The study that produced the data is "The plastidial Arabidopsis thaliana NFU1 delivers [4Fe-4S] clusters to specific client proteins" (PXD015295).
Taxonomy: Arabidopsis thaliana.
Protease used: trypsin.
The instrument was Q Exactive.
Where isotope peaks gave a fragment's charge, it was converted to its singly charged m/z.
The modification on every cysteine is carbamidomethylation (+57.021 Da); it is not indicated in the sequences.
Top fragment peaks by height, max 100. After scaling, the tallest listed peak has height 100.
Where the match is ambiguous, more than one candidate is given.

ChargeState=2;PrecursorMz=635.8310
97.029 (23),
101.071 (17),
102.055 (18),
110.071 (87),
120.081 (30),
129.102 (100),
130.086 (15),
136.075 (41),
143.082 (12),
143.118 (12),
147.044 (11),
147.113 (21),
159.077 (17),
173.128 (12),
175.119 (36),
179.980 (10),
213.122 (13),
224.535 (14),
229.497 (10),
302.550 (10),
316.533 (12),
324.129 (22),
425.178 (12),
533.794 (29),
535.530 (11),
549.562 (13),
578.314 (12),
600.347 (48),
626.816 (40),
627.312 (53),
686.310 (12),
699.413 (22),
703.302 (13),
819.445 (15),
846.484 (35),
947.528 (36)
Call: GEHTFVPVTQR - firm
Precursor error: +0.7 ppm | Matched intensity: 52% | Observed mass: 1269.647 Da | Residues the ladder does not order: G1-H3, P7-Q10
Fragment matches: [(101.071, "immonium Q"), (102.055, "immonium E"), (110.071, "immonium H"), (120.081, "immonium F"), (159.077, "a2"), (175.119, "y1"), (324.129, "b3"), (425.178, "b4"), (533.794, "y9-H2O 2+"), (600.347, "y5"), (627.312, "precursor-NH3 2+"), (699.413, "y6"), (846.484, "y7"), (947.528, "y8")]